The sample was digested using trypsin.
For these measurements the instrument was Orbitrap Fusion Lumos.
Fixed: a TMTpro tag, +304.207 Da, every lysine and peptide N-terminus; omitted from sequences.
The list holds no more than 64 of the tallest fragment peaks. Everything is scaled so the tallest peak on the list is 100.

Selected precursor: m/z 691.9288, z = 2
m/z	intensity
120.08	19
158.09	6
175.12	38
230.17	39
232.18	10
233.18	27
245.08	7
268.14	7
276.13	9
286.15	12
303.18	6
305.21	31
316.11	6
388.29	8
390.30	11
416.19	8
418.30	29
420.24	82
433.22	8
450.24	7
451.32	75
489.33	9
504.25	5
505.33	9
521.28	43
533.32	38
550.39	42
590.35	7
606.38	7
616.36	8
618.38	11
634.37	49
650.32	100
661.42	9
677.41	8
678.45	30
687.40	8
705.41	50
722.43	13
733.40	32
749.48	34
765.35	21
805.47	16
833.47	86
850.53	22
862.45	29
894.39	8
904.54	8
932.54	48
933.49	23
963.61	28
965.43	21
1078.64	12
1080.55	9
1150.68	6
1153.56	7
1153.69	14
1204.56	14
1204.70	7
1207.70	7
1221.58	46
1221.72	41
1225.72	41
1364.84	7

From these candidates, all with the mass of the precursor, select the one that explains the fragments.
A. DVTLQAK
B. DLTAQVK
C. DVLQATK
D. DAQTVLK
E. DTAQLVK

B, namely DLTAQVK.

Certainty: firm
Peak identities: 305.21 cleaved tag, 420.24 b_1, 451.32 y_1, 505.33 a_2, 533.32 b_2, 550.39 y_2, 606.38 a_3, 616.36 b_3-H2O, 634.37 b_3, 661.42 y_3-NH3, 677.41 a_4, 678.45 y_3, 687.40 b_4-H2O, 705.41 b_4, 749.48 y_4, 805.47 a_5, 833.47 b_5, 850.53 y_5, 904.54 a_6, 932.54 b_6, 963.61 y_6